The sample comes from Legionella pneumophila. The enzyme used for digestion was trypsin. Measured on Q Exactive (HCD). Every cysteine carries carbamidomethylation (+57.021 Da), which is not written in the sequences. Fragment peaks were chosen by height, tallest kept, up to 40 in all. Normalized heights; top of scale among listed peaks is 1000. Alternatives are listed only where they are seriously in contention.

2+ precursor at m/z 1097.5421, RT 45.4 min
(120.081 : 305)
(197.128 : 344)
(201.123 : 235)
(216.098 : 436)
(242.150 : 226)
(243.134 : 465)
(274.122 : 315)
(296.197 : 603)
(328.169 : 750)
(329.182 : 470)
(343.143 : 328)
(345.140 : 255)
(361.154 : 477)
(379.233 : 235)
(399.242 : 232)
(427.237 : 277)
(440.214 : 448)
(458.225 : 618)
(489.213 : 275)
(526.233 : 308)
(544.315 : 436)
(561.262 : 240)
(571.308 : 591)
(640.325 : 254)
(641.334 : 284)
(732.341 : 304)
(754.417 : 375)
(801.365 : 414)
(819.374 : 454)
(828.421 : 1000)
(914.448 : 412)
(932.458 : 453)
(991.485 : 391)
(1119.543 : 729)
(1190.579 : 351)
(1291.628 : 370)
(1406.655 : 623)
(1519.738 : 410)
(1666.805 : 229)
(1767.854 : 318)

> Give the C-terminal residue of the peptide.
Arginine, written R.

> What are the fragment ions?
y(5)+ = 561.262 | y(8)+ = 828.421 | y(9)+ = 991.485 | y(11)+ = 1119.543 | y(12)+ = 1190.579 | y(13)+ = 1291.628 | y(14)+ = 1406.655 | y(15)+ = 1519.738 | y(16)+ = 1666.805 | y(17)+ = 1767.854 | b(3)+ = 328.169 | b(4)+ = 427.237 | a(4)+ = 399.242 | int IGA = 242.150 | int PVV = 296.197 | int DTAG = 345.140 | int PVVTF = 544.315 | Imm-F = 120.081

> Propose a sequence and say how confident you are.
MPVVTFIDTAGAYPGIGAEER
Probability correct: 99%

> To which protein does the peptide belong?
Acetyl-coenzyme A carboxylase carboxyl transferase subunit alpha (accA, Q5ZXE6), residues 152 to 172.

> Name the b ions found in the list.
b3 and b4.

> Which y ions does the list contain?
y5, y8, y9, y11, y12, y13, y14, y15, y16 and y17.